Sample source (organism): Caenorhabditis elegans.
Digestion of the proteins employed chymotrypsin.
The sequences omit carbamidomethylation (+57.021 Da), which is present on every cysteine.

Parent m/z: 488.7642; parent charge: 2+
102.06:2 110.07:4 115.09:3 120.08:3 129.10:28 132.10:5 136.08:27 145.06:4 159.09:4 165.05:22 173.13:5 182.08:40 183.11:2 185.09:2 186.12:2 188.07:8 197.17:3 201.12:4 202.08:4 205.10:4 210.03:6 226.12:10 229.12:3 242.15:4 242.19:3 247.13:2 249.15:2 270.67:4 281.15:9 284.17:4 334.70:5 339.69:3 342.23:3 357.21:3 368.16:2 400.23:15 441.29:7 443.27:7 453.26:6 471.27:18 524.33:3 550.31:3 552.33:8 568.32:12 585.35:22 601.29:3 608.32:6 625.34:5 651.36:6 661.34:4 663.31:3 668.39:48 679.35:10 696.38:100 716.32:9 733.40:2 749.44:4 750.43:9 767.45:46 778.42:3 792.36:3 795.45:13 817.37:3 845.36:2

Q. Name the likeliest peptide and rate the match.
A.
- GSVRAPQVY, 99%

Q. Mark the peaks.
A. 136.08 [imm. Y]; 145.06 [b2]; 182.08 [y1]; 226.12 [b3-18]; 281.15 [y2]; 339.69 [b7-18^2]; 400.23 [b4]; 443.27 [a5]; 453.26 [b5-18]; 471.27 [b5]; 550.31 [b6-18]; 568.32 [b6]; 668.39 [a7]; 679.35 [b7-17]; 696.38 [b7]; 733.40 [y6]; 767.45 [a8]; 778.42 [b8-17]; 795.45 [b8]

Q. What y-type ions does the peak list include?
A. y1, y2 and y6.

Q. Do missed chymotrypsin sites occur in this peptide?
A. Zero.